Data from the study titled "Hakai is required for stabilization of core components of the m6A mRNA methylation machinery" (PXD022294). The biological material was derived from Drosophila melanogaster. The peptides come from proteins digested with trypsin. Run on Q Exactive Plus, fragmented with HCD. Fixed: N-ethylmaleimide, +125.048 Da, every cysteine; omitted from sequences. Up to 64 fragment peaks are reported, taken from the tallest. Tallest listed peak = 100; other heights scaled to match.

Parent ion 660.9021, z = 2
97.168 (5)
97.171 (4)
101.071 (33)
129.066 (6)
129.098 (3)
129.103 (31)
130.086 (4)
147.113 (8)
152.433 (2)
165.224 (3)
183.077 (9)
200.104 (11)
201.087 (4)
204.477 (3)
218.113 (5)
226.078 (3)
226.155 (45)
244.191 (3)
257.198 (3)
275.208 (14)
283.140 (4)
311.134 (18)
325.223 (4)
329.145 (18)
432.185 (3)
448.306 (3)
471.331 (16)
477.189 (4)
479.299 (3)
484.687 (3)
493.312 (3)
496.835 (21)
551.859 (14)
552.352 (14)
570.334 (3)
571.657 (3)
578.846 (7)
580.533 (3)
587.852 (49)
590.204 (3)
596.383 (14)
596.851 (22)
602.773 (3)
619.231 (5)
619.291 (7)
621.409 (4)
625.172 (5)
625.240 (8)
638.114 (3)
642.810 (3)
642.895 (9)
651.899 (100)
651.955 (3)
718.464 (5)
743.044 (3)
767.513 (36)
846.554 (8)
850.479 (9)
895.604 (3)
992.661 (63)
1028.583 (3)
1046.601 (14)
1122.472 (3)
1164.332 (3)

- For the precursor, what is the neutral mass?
  Multiplying (m/z − 1.00728) by 2 gives a neutral mass of 1319.790 Da.

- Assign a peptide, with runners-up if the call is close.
  EAQPKPAKPVKK
Reliability: very strong

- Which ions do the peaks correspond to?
  101.07 = immonium Q, 129.10 = y1-H2O, 130.09 = y1-NH3, 147.11 = y1, 183.08 = b2-H2O, 200.10 = internal-AQ, 201.09 = b2, 226.16 = internal-PK, 257.20 = y2-H2O, 275.21 = y2, 311.13 = b3-H2O, 325.22 = internal-KPV, 329.15 = b3, 448.31 = y8++, 471.33 = y4, 493.31 = internal-PAKPV, 496.84 = y9++, 552.35 = y10-NH3++, 578.85 = b11-H2O++, 587.85 = b11++, 596.38 = y11++, 621.41 = internal-PAKPVK, 651.90 = precursor-H2O++, 767.51 = y7, 850.48 = b8, 895.60 = y8, 992.66 = y9, 1028.58 = b10-H2O, 1046.60 = b10

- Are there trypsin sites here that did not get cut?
  1 found, after K11.

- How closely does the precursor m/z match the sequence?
  The calculated m/z comes out at 660.9035, for an error of -2.2 ppm.